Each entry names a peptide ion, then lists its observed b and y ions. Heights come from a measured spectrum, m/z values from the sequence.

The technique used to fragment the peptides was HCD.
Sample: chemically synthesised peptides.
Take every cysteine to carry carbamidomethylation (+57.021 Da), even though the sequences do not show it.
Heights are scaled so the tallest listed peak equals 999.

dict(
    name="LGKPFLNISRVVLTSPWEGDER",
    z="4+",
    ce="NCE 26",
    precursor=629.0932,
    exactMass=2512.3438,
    peak_list={175.119: (30, "y1"), 299.208: (30, "b3"), 304.162: (220, "y2"), 396.170: (10, "y6^2"), 419.188: (30, "y3"), 442.274: (40, "b8^2"), 444.696: (999, "y7^2"), 476.210: (390, "y4"), 479.970: (40, "b13^3"), 488.212: (110, "y8^2"), 513.652: (20, "b14^3"), 605.253: (509, "y5"), 613.374: (60, "b11^2"), 637.040: (10, "b17^3"), 656.413: (10, "b6"), 662.909: (210, "b12^2"), 680.054: (20, "b18^3"), 719.451: (250, "b13^2"), 769.974: (290, "b14^2"), 791.332: (270, "y6"), 813.490: (629, "b15^2"), 815.913: (20, "y14^2"), 862.017: (10, "b16^2"), 883.540: (20, "b8"), 888.385: (250, "y7"), 955.057: (110, "b17^2"), 975.417: (30, "y8"), 1076.464: (20, "y9")}
)

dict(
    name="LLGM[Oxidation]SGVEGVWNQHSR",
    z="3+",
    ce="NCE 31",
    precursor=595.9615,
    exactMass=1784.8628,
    peak_list={175.119: (220, "y1"), 227.175: (410, "b2"), 262.151: (260, "y2"), 284.197: (200, "b3"), 399.210: (260, "y3"), 414.199: (200, "y6^2"), 492.244: (200, "y8^2"), 527.268: (210, "y4"), 556.765: (180, "y9^2"), 634.810: (210, "y11^2"), 641.311: (539, "y5"), 678.326: (450, "y12^2"), 751.844: (40, "y13^2"), 780.355: (709, "y14^2"), 827.391: (999, "y6"), 836.897: (160, "y15^2"), 926.459: (60, "y7"), 983.481: (539, "y8"), 1112.523: (559, "y9"), 1268.613: (50, "y11"), 1355.645: (140, "y12")}
)

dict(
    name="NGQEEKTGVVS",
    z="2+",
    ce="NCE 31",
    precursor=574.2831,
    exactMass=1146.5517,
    peak_list={106.050: (200, "y1"), 172.072: (190, "b2"), 205.118: (649, "y2"), 300.130: (300, "b3"), 422.693: (90, "b8^2"), 429.173: (90, "b4"), 472.228: (50, "b9^2"), 488.751: (50, "y9^2"), 558.215: (140, "b5"), 590.351: (90, "y6"), 686.310: (50, "b6"), 719.393: (150, "y7"), 787.358: (50, "b7"), 844.380: (370, "b8"), 848.436: (370, "y8"), 943.448: (999, "b9")}
)

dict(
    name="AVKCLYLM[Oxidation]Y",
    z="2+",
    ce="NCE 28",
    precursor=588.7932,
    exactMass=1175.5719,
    peak_list={171.113: (230, "b2"), 182.081: (320, "y1"), 299.208: (30, "b3"), 329.117: (999, "y2"), 368.197: (70, "b6^2"), 424.739: (110, "b7^2"), 442.201: (310, "y3"), 459.238: (110, "b4"), 498.256: (80, "b8^2"), 572.323: (290, "b5"), 605.264: (140, "y4"), 718.348: (30, "y5"), 735.386: (480, "b6"), 848.470: (599, "b7"), 878.379: (50, "y6"), 995.505: (160, "b8"), 1006.474: (529, "y7"), 1105.542: (20, "y8")}
)

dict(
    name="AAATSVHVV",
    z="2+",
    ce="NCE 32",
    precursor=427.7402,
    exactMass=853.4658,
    peak_list={118.086: (50, "y1"), 143.081: (999, "b2"), 214.119: (130, "b3"), 217.155: (50, "y2"), 315.166: (30, "b4"), 321.184: (30, "y6^2"), 354.214: (579, "y3"), 453.282: (90, "y4"), 540.314: (270, "y5"), 641.362: (270, "y6"), 712.399: (360, "y7"), 783.436: (80, "y8")}
)